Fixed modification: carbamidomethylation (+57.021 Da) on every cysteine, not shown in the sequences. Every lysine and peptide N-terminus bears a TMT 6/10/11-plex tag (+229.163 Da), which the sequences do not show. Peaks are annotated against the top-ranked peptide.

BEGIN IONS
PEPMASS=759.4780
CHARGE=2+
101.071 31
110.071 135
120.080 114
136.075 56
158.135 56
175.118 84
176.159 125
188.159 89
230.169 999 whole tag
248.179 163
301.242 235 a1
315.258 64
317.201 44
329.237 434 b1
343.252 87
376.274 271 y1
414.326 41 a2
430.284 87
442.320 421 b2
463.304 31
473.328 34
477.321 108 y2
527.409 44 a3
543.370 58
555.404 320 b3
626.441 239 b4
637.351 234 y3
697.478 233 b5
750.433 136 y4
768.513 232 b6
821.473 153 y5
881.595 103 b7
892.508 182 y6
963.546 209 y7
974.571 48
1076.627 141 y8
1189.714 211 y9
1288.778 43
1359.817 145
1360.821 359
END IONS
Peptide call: VLLAAAICTK
Probability: 0.99
Chemical formula: C63[13C]8H126N14[15N]2O17S
Precursor mass error: -0.1 ppm
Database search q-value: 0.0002
Observed mass: 1516.941 Da
Order not fixed by the main ion series: none

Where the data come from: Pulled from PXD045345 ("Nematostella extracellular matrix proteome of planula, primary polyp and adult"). Sampled organism(s): Nematostella vectensis. Sample conditions: material: decellularized mesoglea (extracellular matrix). The peptides result from digestion with trypsin. Measurements were performed with Q Exactive as the instrument.